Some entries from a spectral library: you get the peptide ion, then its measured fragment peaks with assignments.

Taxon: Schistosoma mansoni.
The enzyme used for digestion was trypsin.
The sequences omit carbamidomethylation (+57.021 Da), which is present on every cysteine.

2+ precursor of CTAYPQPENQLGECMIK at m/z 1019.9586
[
171.077(41)
175.119(133)
198.369(62)
198.380(94)
226.118(172) = internal PQ
244.075(138) = b2-H2O
252.135(38)
262.085(166) = b2
270.145(165)
274.121(187)
289.097(40)
315.112(455) = b3-H2O
333.122(550) = b3
343.144(175)
347.103(54) = internal GEC
361.154(210)
425.262(371)
468.192(114) = a4
496.188(70) = b4
551.270(46) = y4
684.341(297)
737.329(135) = y6
768.350(40)
850.414(116) = y7
854.448(346)
1001.514(176)
1088.545(243)
1092.520(111) = y9
1217.597(57)
1218.589(209)
1318.612(999) = y11
1347.618(53)
1403.644(215)
1404.657(246)
1417.903(53)
1543.727(547) = y13
1563.681(52)
1564.694(283)
1611.323(58)
1764.795(194)
]
Probability correct: 99%

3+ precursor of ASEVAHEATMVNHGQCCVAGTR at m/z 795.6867
[
175.119(113) = y1
209.103(125) = internal AH
267.108(103) = internal HE
270.108(276) = b3-H2O
288.119(164) = b3
333.188(84) = y3
338.146(121) = internal AHE
387.189(87) = b4
404.225(137) = y4
503.294(57) = y5
567.288(77) = a6
595.281(108) = b6
663.323(125) = y6
724.323(161) = b7
797.489(162)
822.857(56) = y15-NH3++
823.354(338) = y7
878.396(120) = b9-H2O
896.399(191) = b9
896.887(61)
951.413(202) = y8
991.415(115) = b18++
1008.435(999) = y9
1126.524(60) = b11
1145.489(551) = y10
1147.485(59)
1207.472(91)
1225.485(123)
1240.566(63) = b12
1242.513(57) = y11-NH3
1259.531(101) = y11
1260.524(387)
1359.602(134) = b13-H2O
1490.644(91)
1573.658(66) = y14-NH3
1661.721(166) = y15
1773.741(143) = y16-NH3
1910.793(70) = y17-NH3
1927.823(179) = y17
1998.862(109) = y18
]
Probability correct: 99%

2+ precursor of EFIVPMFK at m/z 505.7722
[
70.065(105) = immonium P
72.082(222) = immonium V
74.061(190)
84.045(57) = immonium E-H2O
84.081(99) = immonium K-NH3
86.097(999) = immonium L/I
88.040(93)
110.072(53)
116.071(50)
120.081(300) = immonium F
126.055(51)
129.102(162) = y1-H2O
130.086(61) = y1-NH3
136.076(300)
144.066(63)
147.113(156) = y1
201.106(55) = internal PM-CO
229.100(147) = internal PM
231.113(151)
241.082(63)
249.123(216) = a2
249.159(119)
276.171(63) = y2-H2O
277.118(65) = b2
294.181(277) = y2
311.139(90)
372.192(56) = b3-H2O
376.169(86) = internal PMF
381.213(102)
385.135(51)
425.222(116) = y3
458.208(48)
494.298(70)
522.275(588) = y4
555.301(45)
621.343(77) = y5
664.402(65)
734.426(48) = y6
735.353(56)
751.432(66)
]
Probability correct: 99%

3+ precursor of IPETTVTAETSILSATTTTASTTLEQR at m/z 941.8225
[
199.491(101)
199.505(59)
200.139(68)
201.124(95) = internal TV
227.103(69) = internal PE
303.177(284) = y2
338.135(115)
423.226(66) = b4-H2O
432.220(180) = y3
510.256(125)
545.304(150) = y4
556.778(67)
638.305(64)
641.351(74) = b6
646.351(164) = y5
747.402(284) = y6
829.389(61)
834.431(999) = y7
905.469(852) = y8
930.441(76)
1006.514(903) = y9
1028.490(62)
1043.520(55) = b10
1094.537(224)
1107.562(849) = y10
1112.549(782) = b11-H2O
1130.553(157) = b11
1208.610(442) = y11
1225.628(310) = b12-H2O
1227.562(208)
1243.639(120) = b12
1273.639(149)
1309.657(358) = y12
1380.690(141) = y13
1413.652(62)
1414.633(213)
1449.709(146) = y14-H2O
1467.723(353) = y14
1570.124(70)
2263.626(66)
]
Probability correct: 99%

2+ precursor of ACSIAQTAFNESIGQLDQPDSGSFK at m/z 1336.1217
[
198.522(136)
200.103(27) = internal AQ
201.123(28) = internal SI
210.088(70)
228.098(92)
232.075(83) = b2
301.096(184) = b3-H2O
319.107(104) = b3
381.212(30) = y3
392.038(97)
414.179(120) = b4-H2O
432.191(36) = b4
438.235(44) = y4
525.266(339) = y5
599.269(38)
640.294(30) = y6
713.344(29)
719.336(43) = y7-H2O
732.336(32) = b7
737.346(999) = y7
785.361(41) = b8-H2O
847.392(43) = y8-H2O
848.381(376) = y8-NH3
865.402(182) = y8
879.400(28)
980.429(145) = y9
1040.530(41)
1093.513(277) = y10
1262.555(29) = b12-H2O
1278.601(617) = y12
1391.675(183) = y13
1478.707(199) = y14
1567.790(38)
1568.131(408)
1607.755(39) = y15
1721.785(110) = y16
1868.856(108) = y17
1939.893(146) = y18
2040.919(52)
2269.666(38)
]
Probability correct: 99%